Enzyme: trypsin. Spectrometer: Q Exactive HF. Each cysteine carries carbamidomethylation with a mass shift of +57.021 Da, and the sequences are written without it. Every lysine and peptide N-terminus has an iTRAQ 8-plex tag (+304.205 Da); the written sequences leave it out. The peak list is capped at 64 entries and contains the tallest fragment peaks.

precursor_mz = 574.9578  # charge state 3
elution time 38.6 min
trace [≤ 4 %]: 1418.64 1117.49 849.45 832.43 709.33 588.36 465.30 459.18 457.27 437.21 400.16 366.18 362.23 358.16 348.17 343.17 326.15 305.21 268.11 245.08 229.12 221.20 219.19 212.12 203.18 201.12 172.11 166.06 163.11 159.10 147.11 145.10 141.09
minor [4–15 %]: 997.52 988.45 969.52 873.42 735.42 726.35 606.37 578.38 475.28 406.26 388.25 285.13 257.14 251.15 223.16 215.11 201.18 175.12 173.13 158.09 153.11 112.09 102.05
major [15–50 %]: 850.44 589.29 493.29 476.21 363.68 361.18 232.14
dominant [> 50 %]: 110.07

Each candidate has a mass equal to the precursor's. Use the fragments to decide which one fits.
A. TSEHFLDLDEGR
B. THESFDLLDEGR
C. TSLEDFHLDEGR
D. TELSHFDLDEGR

It's C: TSLEDFHLDEGR.

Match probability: 99%
Explained peaks:
mz,ion
102.05,E immonium
110.07,H immonium
112.09,R-17 immonium
158.09,y1-17
173.13,SL-28 internal
175.12,y1
201.12,SL internal
215.11,y2-17
223.16,HL-28 internal
229.12,LD internal
232.14,y2
245.08,ED internal
251.15,HL internal
257.14,FH-28 internal
285.13,FH internal
305.21,tag ion
343.17,y3-18
358.16,LED internal
361.18,y3
363.68,y6(2+)
366.18,HLD internal
400.16,DFH internal
406.26,b1
437.21,y7(2+)
459.18,y4-17
465.30,a2
475.28,b2-18
476.21,y4
493.29,b2
578.38,a3
588.36,b3-18
589.29,y5
606.37,b3
709.33,y6-17
726.35,y6
735.42,b4
832.43,b5-18
850.44,b5
873.42,y7
969.52,a6
988.45,y8
997.52,b6
1117.49,y9